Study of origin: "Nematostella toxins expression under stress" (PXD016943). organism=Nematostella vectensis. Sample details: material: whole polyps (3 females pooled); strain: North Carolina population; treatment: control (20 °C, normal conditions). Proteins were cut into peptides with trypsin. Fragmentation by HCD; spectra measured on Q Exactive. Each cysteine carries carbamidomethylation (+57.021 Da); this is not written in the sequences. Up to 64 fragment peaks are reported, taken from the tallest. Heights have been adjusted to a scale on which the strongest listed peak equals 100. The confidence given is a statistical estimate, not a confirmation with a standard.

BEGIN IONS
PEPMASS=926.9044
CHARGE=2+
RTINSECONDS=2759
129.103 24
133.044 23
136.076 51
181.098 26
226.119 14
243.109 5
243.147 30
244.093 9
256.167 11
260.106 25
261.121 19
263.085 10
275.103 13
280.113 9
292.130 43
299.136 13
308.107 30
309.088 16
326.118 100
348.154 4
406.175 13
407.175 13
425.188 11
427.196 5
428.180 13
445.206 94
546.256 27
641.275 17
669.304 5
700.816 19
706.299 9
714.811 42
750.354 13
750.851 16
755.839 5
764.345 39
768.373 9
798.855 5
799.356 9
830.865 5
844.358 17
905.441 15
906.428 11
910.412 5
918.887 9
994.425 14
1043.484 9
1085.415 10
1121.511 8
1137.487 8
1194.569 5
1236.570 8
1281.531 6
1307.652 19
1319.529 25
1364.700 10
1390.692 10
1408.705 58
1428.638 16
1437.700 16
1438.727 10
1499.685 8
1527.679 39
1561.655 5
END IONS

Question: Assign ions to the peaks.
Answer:
- 326.118: y2+ +CF
- 425.188: y3+ +V
- 1085.415: y8+
- 1319.529: y10+ +PH
- 1561.655: y12+ +NK
- 292.130: b2+ +YQ
- 406.175: b3+ +N
- 768.373: b6+ +KPH
- 905.441: b7+ +H
- 1121.511: b9+ +SE
- 1281.531: b10+ +C
- 641.275: b10++
- 714.811: b11++ +F
- 1527.679: b12+ +V
- 764.345: b12++
- 844.358: b13++ +C
- 308.107: y2-H2O+
- 407.175: y3-H2O+
- 275.103: b2-NH3+
- 706.299: b11-NH3++
- 755.839: b12-NH3++
- 1499.685: a12+
- 243.109: int. QN
- 243.147: int. NK
- 260.106: int. VC
- 133.044: immonium C(cam)
- 136.076: immonium Y

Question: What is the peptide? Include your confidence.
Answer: YQNKPHHSECFVCF
Est. probability: 99%

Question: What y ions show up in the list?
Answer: y2, y3, y8, y10 and y12.

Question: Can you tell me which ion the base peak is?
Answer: Peak m/z 326.118 -> y2+: the last 2 residues (CF), charge 1+.

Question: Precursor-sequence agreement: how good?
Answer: The calculated value is m/z 926.8983, and the resulting error is +6.5 ppm.